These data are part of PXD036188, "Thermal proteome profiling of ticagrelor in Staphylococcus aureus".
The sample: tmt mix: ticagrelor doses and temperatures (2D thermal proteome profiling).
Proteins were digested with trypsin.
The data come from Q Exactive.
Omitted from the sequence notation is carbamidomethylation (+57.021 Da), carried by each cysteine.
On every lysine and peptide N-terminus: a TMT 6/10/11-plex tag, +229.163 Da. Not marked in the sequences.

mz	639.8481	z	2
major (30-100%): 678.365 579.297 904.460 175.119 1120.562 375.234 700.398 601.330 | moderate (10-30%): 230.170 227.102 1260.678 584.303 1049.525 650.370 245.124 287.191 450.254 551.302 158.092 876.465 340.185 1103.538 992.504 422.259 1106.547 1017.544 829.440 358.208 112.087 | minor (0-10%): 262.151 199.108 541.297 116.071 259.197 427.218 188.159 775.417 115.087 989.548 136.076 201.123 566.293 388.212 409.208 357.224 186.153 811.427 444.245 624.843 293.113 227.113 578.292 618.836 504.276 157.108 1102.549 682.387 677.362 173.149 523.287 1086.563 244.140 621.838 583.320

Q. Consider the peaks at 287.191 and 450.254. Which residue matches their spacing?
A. It works out to 163.063, which fits tyrosine (Y) (residue mass 163.063).

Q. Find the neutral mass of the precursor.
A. 1277.682 Da, from (m/z − 1.00728) × 2.

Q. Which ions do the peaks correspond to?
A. 175.119 y1 +R | 262.151 y2 +S | 375.234 y3 +L | 504.276 y4 +E | 601.330 y5 +P | 700.398 y6 +V | 829.440 y7 +E | 992.504 y8 +Y | 287.191 b1 +G | 450.254 b2 +Y | 579.297 b3 +E | 678.365 b4 +V | 775.417 b5 +P | 904.460 b6 +E | 1017.544 b7 +L | 157.108 y1-H2O | 158.092 y1-NH3 | 244.140 y2-H2O | 245.124 y2-NH3 | 357.224 y3-H2O | 358.208 y3-NH3 | 583.320 y5-H2O | 584.303 y5-NH3 | 682.387 y6-H2O | 811.427 y7-H2O | 1086.563 b8-H2O | 259.197 a1 | 422.259 a2 | 551.302 a3 | 650.370 a4 | 876.465 a6 | 989.548 a7 | 199.108 int PE-CO | 201.123 int LS | 227.102 int PE | 293.113 int YE | 340.185 int PEL | 427.218 int PELS | 112.087 imm. R-NH3 | 136.076 imm. Y | 230.170 intact tag

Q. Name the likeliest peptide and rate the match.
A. GYEVPELSR
Certainty: confident